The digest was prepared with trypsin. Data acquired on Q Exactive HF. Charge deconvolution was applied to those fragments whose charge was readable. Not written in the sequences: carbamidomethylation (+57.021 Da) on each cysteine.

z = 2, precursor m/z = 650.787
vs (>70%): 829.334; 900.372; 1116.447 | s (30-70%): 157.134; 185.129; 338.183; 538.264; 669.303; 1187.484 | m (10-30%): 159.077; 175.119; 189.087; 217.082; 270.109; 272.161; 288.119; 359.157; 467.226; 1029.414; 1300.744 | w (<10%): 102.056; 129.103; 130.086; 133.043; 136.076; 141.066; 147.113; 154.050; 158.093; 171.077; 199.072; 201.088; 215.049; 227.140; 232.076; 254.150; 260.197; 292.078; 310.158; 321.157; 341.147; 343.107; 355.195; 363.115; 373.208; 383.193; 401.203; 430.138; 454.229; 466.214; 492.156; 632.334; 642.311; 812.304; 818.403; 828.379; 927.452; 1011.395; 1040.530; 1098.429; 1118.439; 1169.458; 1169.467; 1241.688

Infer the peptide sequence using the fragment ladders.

The precursor at m/z 650.787 with charge 2+ has a neutral mass of 1299.559 Da.

y ladder as read from the C-terminus, with water plus a proton (19.018) as the base:
y1 175.119: +156.101 = R
y2 338.183: +163.064 = Y
y3 467.226: +129.043 = E
y4 538.264: +71.038 = A
y5 669.303: +131.039 = M
y6 829.334: +160.031 = C(+57.02)
y7 900.372: +71.038 = A
y8 1029.414: +129.042 = E
y9 1116.447: +87.033 = S
y10 1187.484: +71.037 = A
What remains between the final y ion and the whole peptide (MH+)? 113.08 = L/I

Reading the b ions from the N-terminus, with a proton (1.007) as the start:
b2 185.129: +184.122 = a mass that would fit A + L/I
b3 272.161: +87.032 = S
b4 401.203: +129.042 = E

The spectrum is assigned to IASEACMAEYR, calculated mass 1299.559 Da. These steps cannot tell L from I.

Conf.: very high
Fragment matches:
- 175.119: y1
- 338.183: y2
- 467.226: y3
- 538.264: y4
- 669.303: y5
- 829.334: y6
- 900.372: y7
- 1029.414: y8
- 1116.447: y9
- 1187.484: y10
- 185.129: b2
- 272.161: b3
- 401.203: b4
- 158.093: y1-NH3
- 321.157: y2-NH3
- 812.304: y6-NH3
- 1011.395: y8-H2O
- 1098.429: y9-H2O
- 1169.467: y10-H2O
- 254.150: b3-H2O
- 383.193: b4-H2O
- 454.229: b5-H2O
- 157.134: a2
- 373.208: a4
- 141.066: internal-AS-H2O
- 159.077: internal-AS
- 189.087: internal-SE-CO
- 199.072: internal-SE-H2O
- 201.088: internal-EA
- 217.082: internal-SE
- 232.076: internal-AC
- 270.109: internal-ASE-H2O
- 288.119: internal-ASE
- 292.078: internal-CM
- 359.157: internal-ASEA
- 363.115: internal-ACM
- 492.156: internal-EACM
- 102.056: imm E
- 133.043: imm C(cam)
- 136.076: imm Y